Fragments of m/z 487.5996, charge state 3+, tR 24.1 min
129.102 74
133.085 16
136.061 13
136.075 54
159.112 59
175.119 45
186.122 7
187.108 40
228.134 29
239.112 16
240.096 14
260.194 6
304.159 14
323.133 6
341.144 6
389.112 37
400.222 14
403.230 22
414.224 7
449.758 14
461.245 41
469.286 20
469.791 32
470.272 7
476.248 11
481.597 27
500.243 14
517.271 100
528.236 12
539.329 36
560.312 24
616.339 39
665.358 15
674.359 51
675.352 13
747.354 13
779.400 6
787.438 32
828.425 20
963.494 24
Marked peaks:
175.119,y1 +R
304.159,y2 +E
403.230,y3 +V
517.271,y4 +N
616.339,y5 +V
779.400,y6 +Y
963.494,y8 +PS
500.243,y4-NH3
239.112,b2-H2O
240.096,b2-NH3
665.358,b6-NH3
828.425,b7-NH3
414.224,b7-H2O++
481.597,p-H2O+++
476.248,int. KPSY
136.075,imm(Y)
Hits: {"QQIKPSYVNVER": "99%"}
Modified residues: none
Matched intensity: 42%
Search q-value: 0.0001
Measured neutral mass: 1459.777 Da
Residues whose order the peaks leave open: Q1-K4, P5-S6

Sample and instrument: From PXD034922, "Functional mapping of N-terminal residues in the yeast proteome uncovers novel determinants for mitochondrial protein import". In terms of species, the sample is from Saccharomyces cerevisiae. Sample conditions: strain: BY4741; material: cells; genotype: ARD1-protein A tagged; treatment: bait Ard1p (NatA); extract: IgG affinity purification of translating ribosomes (sel-TRAP). The peptides come from proteins digested with trypsin. Mass spectrometer: Q Exactive. Fragmentation method: HCD.